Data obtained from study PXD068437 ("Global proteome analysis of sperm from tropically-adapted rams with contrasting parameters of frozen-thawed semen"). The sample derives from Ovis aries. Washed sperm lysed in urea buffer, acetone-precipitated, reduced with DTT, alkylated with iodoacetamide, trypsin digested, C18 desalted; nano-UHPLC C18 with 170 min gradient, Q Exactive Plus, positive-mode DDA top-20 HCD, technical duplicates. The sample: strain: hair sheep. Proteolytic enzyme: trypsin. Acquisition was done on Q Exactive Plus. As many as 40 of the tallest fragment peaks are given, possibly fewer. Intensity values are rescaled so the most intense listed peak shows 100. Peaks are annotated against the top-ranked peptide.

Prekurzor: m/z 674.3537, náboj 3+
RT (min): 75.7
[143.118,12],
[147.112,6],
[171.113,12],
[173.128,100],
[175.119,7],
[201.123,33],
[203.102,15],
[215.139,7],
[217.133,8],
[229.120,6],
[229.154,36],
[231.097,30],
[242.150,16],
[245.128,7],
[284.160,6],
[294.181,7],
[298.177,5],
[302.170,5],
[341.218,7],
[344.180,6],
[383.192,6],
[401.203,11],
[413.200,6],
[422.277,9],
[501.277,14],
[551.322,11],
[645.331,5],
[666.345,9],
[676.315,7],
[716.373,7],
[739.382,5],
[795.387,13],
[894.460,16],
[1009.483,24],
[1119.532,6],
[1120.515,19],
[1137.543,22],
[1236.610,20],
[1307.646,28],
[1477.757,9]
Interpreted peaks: y(1) +K 147.112; y(2) +F 294.181; y(3) +K 422.277; y(4) +E 551.322; y(5) +D 666.345; y(6) +E 795.387; y(7) +V 894.460; y(8) +D 1009.483; y(9) +Q 1137.543; y(10) +V 1236.610; y(11) +A 1307.646; y(13) +GI 1477.757; y(13)^2 739.382; b(2) +SI 201.123; b(3) +T 302.170; y(9)-H2O 1119.532; y(9)-NH3 1120.515; b(3)-H2O 284.160; b(4)-H2O 413.200; a(2) 173.128; internal-IG-CO 143.118; internal-IG 171.113; internal-TE-CO 203.102; internal-IT 215.139; internal-VE 229.120; internal-TE 231.097; internal-GIA 242.150; internal-GIAV 341.218; internal-ITE 344.180; internal-TEIG 401.203
Ranking:
- SITEIGIAVQDVEDEKFK, 99%
Elemental formula: C89H145N21O32
Error: +1.4 ppm
Intensity explained: 82%
Bond coverage: 14 of 17
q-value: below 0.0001
Observed mass: 2020.039 Da
Order not fixed by the main ion series: S1-I2, E4-I5, G6-I7